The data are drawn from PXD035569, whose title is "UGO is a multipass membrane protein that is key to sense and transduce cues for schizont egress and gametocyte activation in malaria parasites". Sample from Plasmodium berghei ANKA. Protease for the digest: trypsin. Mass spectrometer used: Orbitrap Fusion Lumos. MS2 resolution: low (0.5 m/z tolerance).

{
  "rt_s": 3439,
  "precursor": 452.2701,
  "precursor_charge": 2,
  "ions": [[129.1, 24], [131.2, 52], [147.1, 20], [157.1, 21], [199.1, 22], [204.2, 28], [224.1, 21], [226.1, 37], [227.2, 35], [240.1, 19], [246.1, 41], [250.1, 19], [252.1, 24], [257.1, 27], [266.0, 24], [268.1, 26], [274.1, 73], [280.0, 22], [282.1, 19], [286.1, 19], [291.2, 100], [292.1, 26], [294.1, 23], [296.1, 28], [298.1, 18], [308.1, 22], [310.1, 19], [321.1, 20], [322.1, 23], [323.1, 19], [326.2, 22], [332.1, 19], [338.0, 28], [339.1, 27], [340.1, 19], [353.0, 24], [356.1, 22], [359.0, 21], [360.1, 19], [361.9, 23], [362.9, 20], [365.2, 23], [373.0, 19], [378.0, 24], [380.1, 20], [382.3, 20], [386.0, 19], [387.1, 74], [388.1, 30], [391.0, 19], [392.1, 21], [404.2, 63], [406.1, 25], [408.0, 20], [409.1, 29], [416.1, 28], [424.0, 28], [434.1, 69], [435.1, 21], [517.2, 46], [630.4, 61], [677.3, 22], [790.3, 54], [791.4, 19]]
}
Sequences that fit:
* IC(+57.02)LLISGK | almost certain, 99%
PTMs: carbamidomethylation on C2 | Calculated mass: 902.5259 Da | Backbone bonds with an ion: 7 of 7 | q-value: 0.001 | Observed mass: 902.526 Da | Order taken from the database: none
Annotated peaks:
ion	m/z
y1	147.1
y2	204.2
y3	291.2
y4	404.2
y5	517.2
y6	630.4
y7	790.3
b2	274.1
b3	387.1
a2	246.1
y7 iso1	791.4